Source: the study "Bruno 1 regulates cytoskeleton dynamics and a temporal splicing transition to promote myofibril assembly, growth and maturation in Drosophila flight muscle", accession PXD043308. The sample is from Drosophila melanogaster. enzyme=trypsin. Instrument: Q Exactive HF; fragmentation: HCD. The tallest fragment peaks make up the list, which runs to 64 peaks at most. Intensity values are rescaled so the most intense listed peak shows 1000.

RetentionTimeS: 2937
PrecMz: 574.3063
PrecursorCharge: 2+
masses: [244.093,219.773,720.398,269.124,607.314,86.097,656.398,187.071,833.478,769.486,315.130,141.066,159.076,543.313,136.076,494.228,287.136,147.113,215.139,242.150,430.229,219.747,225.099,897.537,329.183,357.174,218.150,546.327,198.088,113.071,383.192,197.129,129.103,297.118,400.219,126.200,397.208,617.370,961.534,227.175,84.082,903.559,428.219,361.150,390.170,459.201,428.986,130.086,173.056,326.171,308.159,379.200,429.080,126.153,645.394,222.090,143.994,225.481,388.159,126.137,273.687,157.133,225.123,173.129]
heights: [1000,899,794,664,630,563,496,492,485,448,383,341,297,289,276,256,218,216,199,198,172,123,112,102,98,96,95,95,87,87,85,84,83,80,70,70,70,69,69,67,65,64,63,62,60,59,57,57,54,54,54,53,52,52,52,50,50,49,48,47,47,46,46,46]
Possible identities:
* ADGALLLM[+15.9949]EAK - 99%
Mods: oxidation on M8
Mass error: +2.3 ppm
Backbone bonds with an ion: 8 of 10
Source protein: ATP synthase subunit b, mitochondrial (ATPsynB, Q94516)
Neutral mass: 1146.598 Da
Annotation:
84.08  immonium K-NH3
86.10  immonium L/I
129.10  y1-H2O+
130.09  y1-NH3+
147.11  y1+
159.08  a2+
173.06  int. DG
187.07  b2+
218.15  y2+
227.18  int. LL
242.15  int. GAL
244.09  b3+
287.14  a4+
297.12  b4-H2O+
315.13  b4+
329.18  y3-H2O+
357.17  int. DGAL
390.17  int. LM[+15.9949]E
400.22  a5+
428.22  b5+
430.23  y4-CH4SO+
494.23  y4+
543.31  y5-CH4SO+
607.31  y5+
656.40  y6-CH4SO+
720.40  y6+
769.49  y7-CH4SO+
833.48  y7+
897.54  y9-CH4SO+
961.53  y9+